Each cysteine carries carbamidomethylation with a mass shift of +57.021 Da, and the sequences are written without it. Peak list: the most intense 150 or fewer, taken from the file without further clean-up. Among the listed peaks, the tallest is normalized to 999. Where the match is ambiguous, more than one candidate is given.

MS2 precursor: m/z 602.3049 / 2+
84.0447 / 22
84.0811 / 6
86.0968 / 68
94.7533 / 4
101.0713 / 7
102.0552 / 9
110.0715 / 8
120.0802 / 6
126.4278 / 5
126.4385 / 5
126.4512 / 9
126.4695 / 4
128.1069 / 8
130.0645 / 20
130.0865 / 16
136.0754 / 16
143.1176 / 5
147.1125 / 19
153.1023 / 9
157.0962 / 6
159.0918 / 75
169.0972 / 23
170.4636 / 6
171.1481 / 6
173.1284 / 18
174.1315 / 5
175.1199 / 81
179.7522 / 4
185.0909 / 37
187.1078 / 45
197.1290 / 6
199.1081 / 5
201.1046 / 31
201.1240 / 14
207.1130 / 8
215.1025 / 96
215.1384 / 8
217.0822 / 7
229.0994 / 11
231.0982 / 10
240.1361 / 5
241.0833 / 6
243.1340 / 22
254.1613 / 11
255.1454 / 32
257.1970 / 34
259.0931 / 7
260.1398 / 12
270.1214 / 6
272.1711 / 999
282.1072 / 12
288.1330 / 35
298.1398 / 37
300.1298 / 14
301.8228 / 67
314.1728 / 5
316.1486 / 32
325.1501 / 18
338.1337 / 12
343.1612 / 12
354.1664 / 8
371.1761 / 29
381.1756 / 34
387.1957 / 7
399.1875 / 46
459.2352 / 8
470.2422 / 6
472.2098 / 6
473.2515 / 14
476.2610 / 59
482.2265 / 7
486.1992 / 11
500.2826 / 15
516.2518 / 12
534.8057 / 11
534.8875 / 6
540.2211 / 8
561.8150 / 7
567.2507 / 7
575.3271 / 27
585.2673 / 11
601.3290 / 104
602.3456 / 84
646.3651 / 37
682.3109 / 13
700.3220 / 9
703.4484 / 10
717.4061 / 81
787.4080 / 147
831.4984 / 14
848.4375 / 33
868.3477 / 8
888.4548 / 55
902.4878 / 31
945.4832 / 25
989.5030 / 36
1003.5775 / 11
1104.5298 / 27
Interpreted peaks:
y2: 272.1711
y6: 787.4080
b2: 215.1025
y1: 175.1199
imm(W): 159.0918
imm(L/I): 86.0968
y7: 888.4548
b4-H2O: 399.1875
a2: 187.1078
b3-H2O: 298.1398
y8: 989.5030
internal TW: 288.1330
b3: 316.1486
y2-NH3: 255.1454
y9: 1104.5298
y4: 500.2826
internal TW-CO: 260.1398
y2-H2O: 254.1613
b5-H2O: 585.2673
internal TL: 215.1384
internal DT: 217.0822
y3: 387.1957
internal TL-H2O: 197.1290
internal TW-H2O: 270.1214
Best candidate: VDTTWTLDPR [99%]
Modified residues: none | Explained intensity: 59% | Bond coverage: 8 of 9 | Neutral mass: 1202.595 Da | Order not shown by the fragments: W5-T6

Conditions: In terms of species, the sample is from Sordaria macrospora. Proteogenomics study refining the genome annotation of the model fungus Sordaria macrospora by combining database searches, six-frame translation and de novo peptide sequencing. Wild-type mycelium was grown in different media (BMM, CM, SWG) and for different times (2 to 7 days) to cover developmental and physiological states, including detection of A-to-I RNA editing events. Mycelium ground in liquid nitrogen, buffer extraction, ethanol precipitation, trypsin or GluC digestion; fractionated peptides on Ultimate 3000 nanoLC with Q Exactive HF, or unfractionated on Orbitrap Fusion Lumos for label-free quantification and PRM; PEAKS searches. Experimental condition: strain: R19027 (wild type); genotype: wild type; genome: PRJNA391581; material: mycelium; time: 7 days; medium: BMM liquid medium; method: trypsin digestion, pH 8. Cleaved with trypsin.